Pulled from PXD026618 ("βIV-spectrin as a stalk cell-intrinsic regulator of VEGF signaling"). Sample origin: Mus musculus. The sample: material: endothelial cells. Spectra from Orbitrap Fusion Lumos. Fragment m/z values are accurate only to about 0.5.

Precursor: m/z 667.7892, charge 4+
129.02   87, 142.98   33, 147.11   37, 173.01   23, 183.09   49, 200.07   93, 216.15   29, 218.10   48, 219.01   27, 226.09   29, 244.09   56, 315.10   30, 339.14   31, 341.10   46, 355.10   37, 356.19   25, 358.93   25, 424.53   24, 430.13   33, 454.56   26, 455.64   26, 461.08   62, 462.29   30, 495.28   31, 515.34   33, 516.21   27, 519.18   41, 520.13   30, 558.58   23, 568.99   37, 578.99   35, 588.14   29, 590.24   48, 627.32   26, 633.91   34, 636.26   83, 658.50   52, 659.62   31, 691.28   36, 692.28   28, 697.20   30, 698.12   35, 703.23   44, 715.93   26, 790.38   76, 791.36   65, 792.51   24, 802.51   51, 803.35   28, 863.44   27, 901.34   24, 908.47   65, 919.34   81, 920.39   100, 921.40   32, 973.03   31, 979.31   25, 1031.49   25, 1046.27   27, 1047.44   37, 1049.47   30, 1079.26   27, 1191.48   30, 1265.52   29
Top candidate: AQDGAAM(ox)EM(ox)QPLKSEEGGDGDEKDK, 99%
PTMs: oxidation on M7 and oxidation on M9 | Theoretical neutral mass: 2667.1276 Da | Cleavages seen: 12 of 24 | Species: Mus musculus
What each peak is: {"y1": 147.11, "y4": 519.18, "y6": 691.28, "y8": 863.44, "y9": 920.39, "y10": 1049.47, "y12": 1265.52, "y13^2": 697.20, "y15^2": 802.51, "y17^3": 627.32, "b2": 200.07, "b3": 315.10, "b8": 790.38, "y10-H2O": 1031.49, "b2-NH3": 183.09, "b4-NH3": 355.10, "b9-H2O": 919.34, "y9 13C": 921.40}